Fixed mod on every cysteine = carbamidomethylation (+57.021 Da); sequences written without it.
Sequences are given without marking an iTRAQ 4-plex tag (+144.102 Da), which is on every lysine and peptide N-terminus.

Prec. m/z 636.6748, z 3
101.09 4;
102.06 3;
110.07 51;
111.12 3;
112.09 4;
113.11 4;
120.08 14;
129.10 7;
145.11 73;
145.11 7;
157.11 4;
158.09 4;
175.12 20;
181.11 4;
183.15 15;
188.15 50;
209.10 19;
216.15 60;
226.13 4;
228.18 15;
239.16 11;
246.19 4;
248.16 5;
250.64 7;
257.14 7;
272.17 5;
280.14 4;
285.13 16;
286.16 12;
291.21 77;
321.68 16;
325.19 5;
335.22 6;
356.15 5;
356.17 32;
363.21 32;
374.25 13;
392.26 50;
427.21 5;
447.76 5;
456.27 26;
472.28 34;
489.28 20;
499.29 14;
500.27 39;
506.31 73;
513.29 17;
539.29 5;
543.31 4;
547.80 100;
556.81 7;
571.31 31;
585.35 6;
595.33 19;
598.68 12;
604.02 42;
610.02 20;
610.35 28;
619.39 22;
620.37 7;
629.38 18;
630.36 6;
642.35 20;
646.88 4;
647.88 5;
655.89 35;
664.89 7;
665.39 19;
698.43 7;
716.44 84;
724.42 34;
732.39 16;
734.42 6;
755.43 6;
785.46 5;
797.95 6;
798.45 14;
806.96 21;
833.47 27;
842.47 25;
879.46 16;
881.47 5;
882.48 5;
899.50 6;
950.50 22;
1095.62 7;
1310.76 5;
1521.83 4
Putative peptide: AFHAALRNS(ph)PINTK
Conf.: 99%
Elemental formula: C76[13C]6H135N24[15N]2O24P | Calculated mass: 1907.0022 Da | Explained intensity: 72% | Protein match: Actin-related protein 2/3 complex subunit 5-like protein (Arpc5l, Q9D898) | Organism: Mus musculus | Neutral mass: 1907.003 Da
Ions assigned: 110.07 = immonium H, 112.09 = immonium R-17, 120.08 = immonium F, 145.11 = intact tag, 181.11 = HA-28 internal, 188.15 = a1, 209.10 = HA internal, 216.15 = b1, 250.64 = b3^2, 257.14 = FH-28 internal, 280.14 = HAA internal, 285.13 = FH internal, 286.16 = b4^2, 291.21 = y1, 321.68 = b5^2, 325.19 = PIN internal, 335.22 = a2, 356.17 = FHA internal, 363.21 = b2, 374.25 = y2-18, 392.26 = y2, 427.21 = FHAA internal, 447.76 = b7-17^2, 456.27 = b7^2, 472.28 = a3, 489.28 = y3-17, 500.27 = b3, 506.31 = y3, 513.29 = b8^2, 547.80 = b9-98^2, 571.31 = b4, 604.02 = prec-98^3, 619.39 = y4, 620.37 = y10-98^2, 642.35 = b5, 655.89 = y11-98^2, 698.43 = y5-18, 716.44 = y5, 724.42 = y12-98^2, 755.43 = b6, 785.46 = y6-98, 797.95 = y13-98^2, 899.50 = y7-98, 1310.76 = y11-98

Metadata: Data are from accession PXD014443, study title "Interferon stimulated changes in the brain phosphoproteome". This one is from Mus musculus. The study asks how type I interferon (IFN-α) changes protein phosphorylation in the brain. Primary mouse microglia and astrocytes were treated with IFN-α for 0, 5, 15 and 30 min, and cerebella of transgenic GIFN39 mice with brain-targeted IFN-α production were compared with wild-type mice. Conditions were multiplexed with isobaric labels, and peptides were split into phospho-enriched and non-phosphorylated populations with HILIC fractionation. Urea/thiourea lysis, reduction/alkylation, trypsin digestion, 4-plex iTRAQ labelling, phosphopeptide enrichment into single, multi and non-phosphorylated pools, offline HILIC fractionation (10 fractions), DDA on Q Exactive Plus. Sample details: material: primary astrocytes; extract: singly phosphorylated peptides; fraction: 2. The proteins underwent trypsin digestion.